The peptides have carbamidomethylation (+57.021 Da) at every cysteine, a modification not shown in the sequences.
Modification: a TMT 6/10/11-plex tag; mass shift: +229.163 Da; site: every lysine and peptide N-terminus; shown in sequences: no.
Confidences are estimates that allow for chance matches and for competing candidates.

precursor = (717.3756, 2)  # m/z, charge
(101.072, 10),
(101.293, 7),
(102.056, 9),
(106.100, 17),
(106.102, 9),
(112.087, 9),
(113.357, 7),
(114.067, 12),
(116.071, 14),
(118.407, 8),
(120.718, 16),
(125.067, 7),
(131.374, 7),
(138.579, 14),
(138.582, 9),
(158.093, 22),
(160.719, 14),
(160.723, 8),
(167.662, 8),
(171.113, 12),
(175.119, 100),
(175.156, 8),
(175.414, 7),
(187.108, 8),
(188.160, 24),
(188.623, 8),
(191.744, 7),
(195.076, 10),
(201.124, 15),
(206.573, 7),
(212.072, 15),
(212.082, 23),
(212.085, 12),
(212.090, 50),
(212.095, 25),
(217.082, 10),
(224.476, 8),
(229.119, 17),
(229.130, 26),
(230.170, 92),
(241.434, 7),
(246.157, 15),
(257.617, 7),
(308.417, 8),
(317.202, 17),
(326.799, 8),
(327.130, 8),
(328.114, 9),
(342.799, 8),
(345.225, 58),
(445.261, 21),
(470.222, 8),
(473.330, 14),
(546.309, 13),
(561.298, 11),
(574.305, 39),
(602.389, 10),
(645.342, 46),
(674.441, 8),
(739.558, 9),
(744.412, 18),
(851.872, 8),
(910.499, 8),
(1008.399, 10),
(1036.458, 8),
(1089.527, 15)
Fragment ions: y1 +R at 175.119; y2 +A at 246.157; y3 +V at 345.225; y5 +TD at 561.298; b1 +S at 317.202; b2 +Q at 445.261; b3 +E at 574.305; b4 +A at 645.342; b5 +V at 744.412; b8 +ETD at 1089.527; y1-NH3 at 158.093; y2-NH3 at 229.130; a3 at 546.309; imm Q at 101.072; imm E at 102.056; imm R-NH3 at 112.087; whole tag at 230.170
Proposed sequence: SQEAVETDVAR - almost certain
Modifications: only the fixed ones
Backbone bonds with an ion: 9 of 10
Protein: DNA replication licensing factor Mcm3 (Mcm3, Q9XYU1)
Residues: 593-603

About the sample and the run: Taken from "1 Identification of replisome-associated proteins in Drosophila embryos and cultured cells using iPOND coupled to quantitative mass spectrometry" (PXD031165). The sample material stems from Drosophila melanogaster. Sample details: material: whole embryos; time: 3-5 h after egg laying (post-MZT); extract: iPOND streptavidin pull-down of EdU-labelled nascent chromatin; multiplexed conditions: EdU pulse and thymidine chase replicates. Proteolytic enzyme: trypsin. For these spectra the fragmentation method was HCD.